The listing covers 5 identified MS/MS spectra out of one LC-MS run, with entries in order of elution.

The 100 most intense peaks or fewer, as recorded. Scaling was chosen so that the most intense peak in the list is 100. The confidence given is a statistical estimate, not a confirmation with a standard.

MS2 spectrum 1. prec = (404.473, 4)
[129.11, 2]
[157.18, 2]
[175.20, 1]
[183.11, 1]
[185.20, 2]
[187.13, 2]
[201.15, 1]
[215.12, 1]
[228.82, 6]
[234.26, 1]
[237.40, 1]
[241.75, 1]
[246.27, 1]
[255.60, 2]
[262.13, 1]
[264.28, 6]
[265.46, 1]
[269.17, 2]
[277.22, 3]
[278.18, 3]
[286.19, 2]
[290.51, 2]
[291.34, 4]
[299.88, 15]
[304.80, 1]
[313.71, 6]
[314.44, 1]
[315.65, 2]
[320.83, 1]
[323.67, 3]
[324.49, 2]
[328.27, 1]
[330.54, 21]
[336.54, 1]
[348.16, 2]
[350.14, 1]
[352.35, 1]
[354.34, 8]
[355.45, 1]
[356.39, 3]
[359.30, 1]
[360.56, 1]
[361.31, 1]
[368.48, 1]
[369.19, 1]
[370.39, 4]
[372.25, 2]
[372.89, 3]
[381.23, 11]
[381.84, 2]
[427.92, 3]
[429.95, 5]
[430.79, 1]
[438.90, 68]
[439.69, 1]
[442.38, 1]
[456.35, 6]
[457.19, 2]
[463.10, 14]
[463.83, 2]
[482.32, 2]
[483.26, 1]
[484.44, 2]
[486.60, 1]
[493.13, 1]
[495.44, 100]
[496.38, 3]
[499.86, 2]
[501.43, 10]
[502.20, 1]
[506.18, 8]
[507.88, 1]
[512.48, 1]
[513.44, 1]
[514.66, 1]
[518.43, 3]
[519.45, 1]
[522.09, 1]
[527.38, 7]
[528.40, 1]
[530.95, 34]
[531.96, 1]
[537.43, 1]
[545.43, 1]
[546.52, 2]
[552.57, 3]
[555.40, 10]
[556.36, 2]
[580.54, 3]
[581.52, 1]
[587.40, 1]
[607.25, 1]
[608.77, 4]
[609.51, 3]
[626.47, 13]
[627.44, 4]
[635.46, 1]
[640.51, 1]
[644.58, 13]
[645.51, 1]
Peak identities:
518.43  y4
381.23  y6^2+
438.90  y7^2+
495.44  y8^2+
330.54  y8^3+
530.95  y9^2+
354.34  y9^3+
580.54  y10^2+
456.35  b4
555.40  b5
626.47  b6
370.39  b7^2+
427.92  b8^2+
501.43  y4-NH3
457.19  b4 isotope
519.45  y4 isotope
556.36  b5 isotope
627.44  b6 isotope
Peptide matches:
1. VKIDVAIDDKDLDR [99%]

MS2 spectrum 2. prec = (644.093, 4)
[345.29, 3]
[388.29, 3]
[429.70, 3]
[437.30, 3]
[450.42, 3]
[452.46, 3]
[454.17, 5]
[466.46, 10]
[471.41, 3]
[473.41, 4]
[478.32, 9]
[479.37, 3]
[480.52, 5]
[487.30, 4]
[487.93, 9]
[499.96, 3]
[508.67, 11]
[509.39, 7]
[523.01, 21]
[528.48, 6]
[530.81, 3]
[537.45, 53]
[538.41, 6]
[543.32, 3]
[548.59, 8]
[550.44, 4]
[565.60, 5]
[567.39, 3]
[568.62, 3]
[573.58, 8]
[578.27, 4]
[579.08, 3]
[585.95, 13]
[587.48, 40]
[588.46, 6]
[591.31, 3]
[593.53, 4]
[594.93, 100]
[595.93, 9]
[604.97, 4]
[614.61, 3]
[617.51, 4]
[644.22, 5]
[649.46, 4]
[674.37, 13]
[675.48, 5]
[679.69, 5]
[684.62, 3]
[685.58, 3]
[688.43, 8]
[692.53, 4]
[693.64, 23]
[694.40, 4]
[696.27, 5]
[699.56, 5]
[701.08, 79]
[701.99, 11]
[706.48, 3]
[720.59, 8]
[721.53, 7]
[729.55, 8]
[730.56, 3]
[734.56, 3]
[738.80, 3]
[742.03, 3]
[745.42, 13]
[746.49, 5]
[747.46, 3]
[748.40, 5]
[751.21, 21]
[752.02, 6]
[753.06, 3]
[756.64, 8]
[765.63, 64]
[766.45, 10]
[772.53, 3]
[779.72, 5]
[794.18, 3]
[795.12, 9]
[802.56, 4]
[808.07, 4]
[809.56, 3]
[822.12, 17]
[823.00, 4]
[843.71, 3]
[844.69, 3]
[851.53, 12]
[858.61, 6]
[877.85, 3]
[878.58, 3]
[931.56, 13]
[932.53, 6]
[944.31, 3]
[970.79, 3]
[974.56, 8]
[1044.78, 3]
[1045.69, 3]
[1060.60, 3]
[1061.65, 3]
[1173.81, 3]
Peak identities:
674.37  y6
594.93  y12^2+
701.08  y14^2+
765.63  y15^2+
822.12  y16^2+
548.59  y16^3+
478.32  b5
688.43  b7
802.56  b9
931.56  b10
466.46  b10^2+
523.01  b11^2+
587.48  b12^2+
693.64  b14^2+
751.21  b15^2+
756.64  y15-H2O^2+
537.45  y5 or y11^2+
745.42  y7 or b8
479.37  b5 isotope
675.48  y6 isotope
932.53  b10 isotope
Peptide matches:
1. IAHGVPLGGELELVDGGTLAHSFAGR [99%]

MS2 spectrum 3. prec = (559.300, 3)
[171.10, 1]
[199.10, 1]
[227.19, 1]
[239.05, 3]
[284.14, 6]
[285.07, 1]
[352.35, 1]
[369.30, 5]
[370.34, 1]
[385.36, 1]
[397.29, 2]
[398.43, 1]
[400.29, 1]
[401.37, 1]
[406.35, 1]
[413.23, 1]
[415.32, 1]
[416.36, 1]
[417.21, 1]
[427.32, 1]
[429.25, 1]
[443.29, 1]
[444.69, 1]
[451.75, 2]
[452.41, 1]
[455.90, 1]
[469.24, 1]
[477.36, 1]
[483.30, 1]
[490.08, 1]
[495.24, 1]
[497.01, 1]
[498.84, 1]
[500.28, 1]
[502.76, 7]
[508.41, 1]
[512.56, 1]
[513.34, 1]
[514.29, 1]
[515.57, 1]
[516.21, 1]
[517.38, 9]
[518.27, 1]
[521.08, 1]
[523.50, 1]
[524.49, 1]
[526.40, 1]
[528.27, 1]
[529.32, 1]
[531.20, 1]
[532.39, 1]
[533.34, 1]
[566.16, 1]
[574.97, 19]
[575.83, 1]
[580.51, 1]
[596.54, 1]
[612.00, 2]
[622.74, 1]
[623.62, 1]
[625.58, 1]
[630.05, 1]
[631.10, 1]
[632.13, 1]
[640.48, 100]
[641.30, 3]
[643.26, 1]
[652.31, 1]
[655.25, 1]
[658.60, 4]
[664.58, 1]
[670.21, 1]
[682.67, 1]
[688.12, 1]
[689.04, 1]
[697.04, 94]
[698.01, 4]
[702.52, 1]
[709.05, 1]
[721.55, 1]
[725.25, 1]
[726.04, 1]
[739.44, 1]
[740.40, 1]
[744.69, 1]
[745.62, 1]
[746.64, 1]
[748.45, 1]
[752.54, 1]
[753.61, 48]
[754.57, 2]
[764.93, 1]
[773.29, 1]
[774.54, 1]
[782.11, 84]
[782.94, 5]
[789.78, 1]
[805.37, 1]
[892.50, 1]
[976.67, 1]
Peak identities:
517.38  y8^2+
574.97  y9^2+
640.48  y10^2+
697.04  y11^2+
753.61  y12^2+
502.76  y12^3+
782.11  y13^2+
284.14  b3
369.30  a4
Peptide matches:
1. IGLLMDMTLRDIER [99%]

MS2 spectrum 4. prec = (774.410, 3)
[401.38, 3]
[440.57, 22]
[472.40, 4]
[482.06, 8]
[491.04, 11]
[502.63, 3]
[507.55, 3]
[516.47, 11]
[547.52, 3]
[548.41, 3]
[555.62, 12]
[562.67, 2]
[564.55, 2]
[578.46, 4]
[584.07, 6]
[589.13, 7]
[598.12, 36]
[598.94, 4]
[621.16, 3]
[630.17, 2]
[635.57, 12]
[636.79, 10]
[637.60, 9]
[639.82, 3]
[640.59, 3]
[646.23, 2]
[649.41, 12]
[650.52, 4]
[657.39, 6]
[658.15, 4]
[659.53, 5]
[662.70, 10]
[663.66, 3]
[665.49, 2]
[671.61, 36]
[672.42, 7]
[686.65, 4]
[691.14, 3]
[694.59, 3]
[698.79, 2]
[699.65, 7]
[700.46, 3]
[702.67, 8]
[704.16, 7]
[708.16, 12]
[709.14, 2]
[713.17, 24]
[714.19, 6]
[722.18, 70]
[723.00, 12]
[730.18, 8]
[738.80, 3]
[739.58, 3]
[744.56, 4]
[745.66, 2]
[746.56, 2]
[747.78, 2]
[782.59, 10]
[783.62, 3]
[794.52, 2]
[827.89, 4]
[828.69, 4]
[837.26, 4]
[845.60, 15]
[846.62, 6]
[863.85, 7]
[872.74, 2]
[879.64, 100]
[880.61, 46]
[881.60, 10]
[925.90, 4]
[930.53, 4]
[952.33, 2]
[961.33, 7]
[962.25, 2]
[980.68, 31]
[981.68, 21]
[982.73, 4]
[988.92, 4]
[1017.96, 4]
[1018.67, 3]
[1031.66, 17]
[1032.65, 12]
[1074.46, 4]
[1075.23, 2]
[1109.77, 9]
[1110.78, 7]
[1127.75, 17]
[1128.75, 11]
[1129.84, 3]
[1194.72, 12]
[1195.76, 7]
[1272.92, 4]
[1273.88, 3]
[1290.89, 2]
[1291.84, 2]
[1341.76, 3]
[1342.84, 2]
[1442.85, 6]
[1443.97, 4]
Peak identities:
401.38  y3
472.40  y4
635.57  y5
782.59  y6
879.64  y7
440.57  y7^2+
980.68  y8
491.04  y8^2+
1127.75  y9
564.55  y9^2+
1290.89  y10
578.46  b5
649.41  b6
746.56  b7
845.60  b8
1031.66  b9
516.47  b9^2+
1194.72  b10
598.12  b10^2+
1341.76  b11
671.61  b11^2+
1442.85  b12
722.18  b12^2+
1109.77  y9-H2O
555.62  y9-H2O^2+
662.70  b11-H2O^2+
713.17  b12-H2O^2+
650.52  b6 isotope
783.62  y6 isotope
846.62  b8 isotope
880.61  y7 isotope
981.68  y8 isotope
1032.65  b9 isotope
1128.75  y9 isotope
1195.76  b10 isotope
1342.84  b11 isotope
1443.97  b12 isotope
Peptide matches:
1. TPEHIAPVWYFTPFYAILR [99%]

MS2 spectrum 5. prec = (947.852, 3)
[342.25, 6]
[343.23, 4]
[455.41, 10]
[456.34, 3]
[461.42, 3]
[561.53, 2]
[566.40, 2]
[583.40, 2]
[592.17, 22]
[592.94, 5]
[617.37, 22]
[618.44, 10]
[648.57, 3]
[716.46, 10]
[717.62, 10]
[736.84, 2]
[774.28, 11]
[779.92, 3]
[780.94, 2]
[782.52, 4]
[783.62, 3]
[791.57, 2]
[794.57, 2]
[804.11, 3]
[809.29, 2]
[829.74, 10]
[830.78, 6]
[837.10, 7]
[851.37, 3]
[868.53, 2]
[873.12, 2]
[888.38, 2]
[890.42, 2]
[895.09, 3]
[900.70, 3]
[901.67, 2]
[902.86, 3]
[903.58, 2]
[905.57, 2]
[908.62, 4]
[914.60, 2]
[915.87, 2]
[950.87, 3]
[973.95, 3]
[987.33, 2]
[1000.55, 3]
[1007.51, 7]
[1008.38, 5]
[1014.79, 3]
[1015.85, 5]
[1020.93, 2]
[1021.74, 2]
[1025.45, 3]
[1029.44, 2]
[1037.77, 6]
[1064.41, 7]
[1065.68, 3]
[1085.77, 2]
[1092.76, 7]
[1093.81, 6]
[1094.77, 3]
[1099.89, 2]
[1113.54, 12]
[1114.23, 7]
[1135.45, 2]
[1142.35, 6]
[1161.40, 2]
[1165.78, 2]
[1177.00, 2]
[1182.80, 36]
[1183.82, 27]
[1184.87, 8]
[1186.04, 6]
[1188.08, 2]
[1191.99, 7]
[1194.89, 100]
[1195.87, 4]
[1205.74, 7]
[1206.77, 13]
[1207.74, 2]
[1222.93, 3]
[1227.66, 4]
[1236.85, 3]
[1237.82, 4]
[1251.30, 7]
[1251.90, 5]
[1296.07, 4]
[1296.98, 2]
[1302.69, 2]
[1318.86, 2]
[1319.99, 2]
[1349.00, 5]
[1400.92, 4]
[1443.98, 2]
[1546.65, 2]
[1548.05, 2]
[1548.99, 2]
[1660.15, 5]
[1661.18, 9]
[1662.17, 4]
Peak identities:
461.42  y5
617.37  y7
716.46  y8
829.74  y9
900.70  y10
1014.79  y11
1085.77  y12
1182.80  y13
592.17  y13^2+
648.57  y14^2+
342.25  b3
455.41  b4
1037.77  b10
1236.85  b12
774.28  b14^2+
1113.54  b21^2+
456.34  b4 isotope
618.44  y7 isotope
901.67  y10 isotope
1183.82  y13 isotope
Peptide matches:
1. DLLLPGTDVIAQYFLPANALVGVADGAK [90%]

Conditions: Proteins were cut into peptides with trypsin. Fragment m/z values are accurate only to about 0.5.